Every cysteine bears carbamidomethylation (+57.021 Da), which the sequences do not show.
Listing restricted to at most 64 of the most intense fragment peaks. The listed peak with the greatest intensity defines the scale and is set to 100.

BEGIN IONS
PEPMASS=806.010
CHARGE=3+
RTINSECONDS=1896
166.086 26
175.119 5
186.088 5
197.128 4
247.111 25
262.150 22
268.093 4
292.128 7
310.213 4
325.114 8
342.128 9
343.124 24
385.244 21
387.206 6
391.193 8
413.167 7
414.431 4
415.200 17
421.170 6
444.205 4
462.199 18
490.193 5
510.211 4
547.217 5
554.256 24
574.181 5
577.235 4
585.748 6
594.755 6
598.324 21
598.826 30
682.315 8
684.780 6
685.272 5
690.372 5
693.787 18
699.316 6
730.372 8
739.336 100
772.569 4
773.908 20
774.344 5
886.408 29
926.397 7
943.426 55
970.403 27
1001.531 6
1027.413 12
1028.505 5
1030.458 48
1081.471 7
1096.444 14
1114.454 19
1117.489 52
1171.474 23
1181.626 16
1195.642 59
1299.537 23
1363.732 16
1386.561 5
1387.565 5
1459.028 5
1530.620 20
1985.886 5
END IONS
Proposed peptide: [-17.0265]-QSSGFGQHGTGSGQSSGFGQYESR
Est. probability: 99%
Matched intensity: 63%
Protein match: Filaggrin-2 (FLG2, Q5D862)
Residues: 1047-1070
Protein's organism: Homo sapiens
Measured neutral mass: 2415.008 Da
Identified fragments:
- 175.119: y1
- 186.088: int GQ
- 262.150: y2
- 268.093: b3-18
- 292.128: int QY
- 325.114: b4-18
- 343.124: b4
- 391.193: y3
- 421.170: int QYE
- 462.199: a5
- 490.193: b5
- 547.217: b6
- 554.256: y4
- 577.235: b13-18^2
- 682.315: y5
- 684.780: b15-18^2
- 685.272: b15-17^2
- 693.787: b15^2
- 739.336: y6
- 774.344: y15^2
- 886.408: y7
- 926.397: y8-17
- 943.426: y8
- 970.403: b10
- 1027.413: b11
- 1030.458: y9
- 1096.444: b12-18
- 1114.454: b12
- 1117.489: y10
- 1171.474: b13
- 1299.537: b14
- 1386.561: b15
- 1387.565: b15+i
- 1530.620: b17

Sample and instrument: Material from Homo sapiens was analysed. Sample conditions: strain: A549; material: cells; treatment: TNF-alpha; extract: FLAG-TNF receptor complex pull-down, in-gel digestion; method: SILAC labelling; fraction: 4. Fragmentation used: HCD.